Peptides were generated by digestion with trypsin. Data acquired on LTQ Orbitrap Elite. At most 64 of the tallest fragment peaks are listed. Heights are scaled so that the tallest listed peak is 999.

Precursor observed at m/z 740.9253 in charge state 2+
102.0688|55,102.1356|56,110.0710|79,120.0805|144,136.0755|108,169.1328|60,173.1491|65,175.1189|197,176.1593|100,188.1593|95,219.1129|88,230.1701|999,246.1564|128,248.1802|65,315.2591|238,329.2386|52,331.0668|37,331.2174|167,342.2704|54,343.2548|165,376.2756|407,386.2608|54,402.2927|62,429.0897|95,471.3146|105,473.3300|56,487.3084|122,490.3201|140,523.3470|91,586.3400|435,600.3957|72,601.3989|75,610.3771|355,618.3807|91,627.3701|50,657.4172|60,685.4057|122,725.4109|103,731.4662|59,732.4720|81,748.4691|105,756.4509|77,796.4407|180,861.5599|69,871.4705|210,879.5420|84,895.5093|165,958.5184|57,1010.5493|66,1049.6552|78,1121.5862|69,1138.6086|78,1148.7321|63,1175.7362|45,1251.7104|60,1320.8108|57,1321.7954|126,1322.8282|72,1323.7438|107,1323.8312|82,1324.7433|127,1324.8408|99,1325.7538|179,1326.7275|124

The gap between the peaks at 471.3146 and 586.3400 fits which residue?
The spacing of 115.0254 matches aspartate (D), whose residue mass is 115.0269.

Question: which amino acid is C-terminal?
It is lysine (K).

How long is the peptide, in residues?
Number of residues: 9.

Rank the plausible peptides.
* (+229.16)-LQDVADSFK(+229.16) (0.99)

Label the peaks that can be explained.
imm F (120.0805), intact tag (230.1701), a1 (315.2591), b1 (343.2548), y1 (376.2756), b2 (471.3146), y2 (523.3470), b3 (586.3400), y3 (610.3771), a4 (657.4172), b4 (685.4057), y4 (725.4109), b5 (756.4509), y5 (796.4407), b6 (871.4705), y6 (895.5093), b7 (958.5184), y7 (1010.5493), y8-NH3 (1121.5862), y8 (1138.6086)

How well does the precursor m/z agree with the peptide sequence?
Calculated m/z 740.9242 implies an error of +1.5 ppm.